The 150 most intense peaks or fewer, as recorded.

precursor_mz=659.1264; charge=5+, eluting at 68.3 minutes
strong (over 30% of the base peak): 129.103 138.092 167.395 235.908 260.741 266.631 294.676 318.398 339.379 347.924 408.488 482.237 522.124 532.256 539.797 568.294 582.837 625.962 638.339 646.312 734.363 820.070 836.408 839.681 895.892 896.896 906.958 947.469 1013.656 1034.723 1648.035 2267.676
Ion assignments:
532.256 y4+
266.631 y4++
638.339 y11++
895.892 b16++
Interpretation: DEYRTDYDGGRGGYGKIIAQKITTTPMER
Estimated confidence: low
Precursor neutral mass: 3290.596 Da

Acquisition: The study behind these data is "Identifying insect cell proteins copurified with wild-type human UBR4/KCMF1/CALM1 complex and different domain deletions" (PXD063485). Sample: Trichoplusia ni. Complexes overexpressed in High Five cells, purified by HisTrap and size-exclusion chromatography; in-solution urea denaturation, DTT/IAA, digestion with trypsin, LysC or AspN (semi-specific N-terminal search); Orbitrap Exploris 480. The sample: strain: High Five cells; material: purified recombinant human UBR4/KCMF1/CALM1 complex with copurified insect proteins; extract: HisTrap affinity and size-exclusion purification. Proteolysis was carried out with Asp-N. Mass spectrometer: Orbitrap Exploris 480. Fragmentation method: HCD.